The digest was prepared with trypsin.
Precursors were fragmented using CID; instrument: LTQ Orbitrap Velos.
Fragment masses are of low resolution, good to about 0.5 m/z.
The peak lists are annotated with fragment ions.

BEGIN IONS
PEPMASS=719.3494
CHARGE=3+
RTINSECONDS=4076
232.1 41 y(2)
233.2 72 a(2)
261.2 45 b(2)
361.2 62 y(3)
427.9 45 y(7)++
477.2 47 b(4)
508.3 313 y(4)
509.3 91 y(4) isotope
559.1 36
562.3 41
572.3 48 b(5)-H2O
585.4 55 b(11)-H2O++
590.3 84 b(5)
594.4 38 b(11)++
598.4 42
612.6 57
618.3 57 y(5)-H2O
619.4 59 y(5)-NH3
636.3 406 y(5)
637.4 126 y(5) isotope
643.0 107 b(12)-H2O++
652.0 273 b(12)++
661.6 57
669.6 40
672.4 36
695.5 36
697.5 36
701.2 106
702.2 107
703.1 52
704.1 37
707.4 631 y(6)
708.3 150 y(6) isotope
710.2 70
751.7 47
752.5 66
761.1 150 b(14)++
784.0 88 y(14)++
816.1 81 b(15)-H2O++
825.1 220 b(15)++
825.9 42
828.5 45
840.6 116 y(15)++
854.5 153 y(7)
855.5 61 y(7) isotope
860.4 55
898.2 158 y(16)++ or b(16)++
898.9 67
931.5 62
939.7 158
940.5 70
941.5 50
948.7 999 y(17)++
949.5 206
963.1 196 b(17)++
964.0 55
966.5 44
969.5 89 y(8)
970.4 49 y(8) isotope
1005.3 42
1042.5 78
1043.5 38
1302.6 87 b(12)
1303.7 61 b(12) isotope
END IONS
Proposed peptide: FITDIKPDADADFAQFEGR - 99%
Backbone bonds with an ion: 10 of 18